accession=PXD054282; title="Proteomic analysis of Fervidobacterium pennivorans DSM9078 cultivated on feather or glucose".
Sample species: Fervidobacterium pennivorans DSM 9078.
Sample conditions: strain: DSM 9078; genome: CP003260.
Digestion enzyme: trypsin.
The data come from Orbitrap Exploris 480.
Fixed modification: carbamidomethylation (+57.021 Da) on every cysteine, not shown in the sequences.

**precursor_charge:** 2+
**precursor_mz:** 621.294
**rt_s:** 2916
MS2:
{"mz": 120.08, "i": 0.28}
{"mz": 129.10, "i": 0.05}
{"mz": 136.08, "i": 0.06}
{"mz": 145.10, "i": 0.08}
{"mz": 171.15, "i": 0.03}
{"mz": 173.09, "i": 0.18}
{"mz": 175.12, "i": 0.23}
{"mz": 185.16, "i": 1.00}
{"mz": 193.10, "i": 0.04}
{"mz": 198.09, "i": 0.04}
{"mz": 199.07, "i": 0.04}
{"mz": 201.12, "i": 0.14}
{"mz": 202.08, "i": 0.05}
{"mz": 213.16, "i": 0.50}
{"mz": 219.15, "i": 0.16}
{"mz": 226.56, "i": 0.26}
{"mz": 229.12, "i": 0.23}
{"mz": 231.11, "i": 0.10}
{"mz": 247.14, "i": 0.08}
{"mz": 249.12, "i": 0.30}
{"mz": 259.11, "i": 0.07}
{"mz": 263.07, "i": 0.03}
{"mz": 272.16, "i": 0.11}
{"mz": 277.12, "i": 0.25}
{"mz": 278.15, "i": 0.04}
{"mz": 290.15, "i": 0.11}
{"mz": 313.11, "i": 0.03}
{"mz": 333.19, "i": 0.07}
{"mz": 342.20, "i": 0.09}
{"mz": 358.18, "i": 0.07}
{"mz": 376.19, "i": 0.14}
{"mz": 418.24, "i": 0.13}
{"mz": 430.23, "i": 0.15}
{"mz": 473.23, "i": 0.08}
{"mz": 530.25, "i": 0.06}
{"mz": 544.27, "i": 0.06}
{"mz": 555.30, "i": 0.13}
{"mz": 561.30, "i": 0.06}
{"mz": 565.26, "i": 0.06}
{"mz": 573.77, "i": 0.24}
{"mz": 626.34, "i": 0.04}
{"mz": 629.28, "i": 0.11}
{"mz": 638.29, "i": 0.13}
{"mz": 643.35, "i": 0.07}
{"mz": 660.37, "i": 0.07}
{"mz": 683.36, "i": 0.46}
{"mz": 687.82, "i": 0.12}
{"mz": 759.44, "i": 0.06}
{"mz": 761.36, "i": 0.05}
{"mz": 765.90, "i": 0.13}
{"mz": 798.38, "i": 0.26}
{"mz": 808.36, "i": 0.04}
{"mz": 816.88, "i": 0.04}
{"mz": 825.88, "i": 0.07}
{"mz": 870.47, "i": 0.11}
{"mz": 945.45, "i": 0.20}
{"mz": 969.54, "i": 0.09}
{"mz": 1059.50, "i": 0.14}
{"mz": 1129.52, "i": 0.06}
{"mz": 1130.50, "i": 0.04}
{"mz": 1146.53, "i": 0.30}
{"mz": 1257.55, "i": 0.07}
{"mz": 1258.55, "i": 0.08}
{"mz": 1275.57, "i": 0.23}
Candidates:
1. GYDM(+15.99)VVLDTGR: 90%
Mods: oxidation on M4
Formula: C52H84N14O19S
Calculated mass: 1240.5758 Da
Precursor neutral mass: 1240.573 Da
Order not shown by the fragments: G1-M4, L7-D8, T9-G10
Ion assignments: 175.12 (y(1)) | 333.19 (y(3)) | 561.30 (y(5)) | 660.37 (y(6)) | 759.44 (y(7)) | 544.27 (y(5)-NH3) | 643.35 (y(6)-NH3) | 193.10 (a(2)) | 136.08 (immonium Y)
Another precursor seems to contribute: LVEFVESNFDGAHKDR (3+, m/z 621.64): 213.16 (b(2)) | 290.15 (y(2)) | 342.20 (b(3)) | 418.24 (y(3)) | 555.30 (y(4)) | 626.34 (y(5)) | 683.36 (y(6)) | 798.38 (y(7)) | 945.45 (y(8)) | 1059.50 (y(9)) | 1146.53 (y(10)) | 1275.57 (y(11))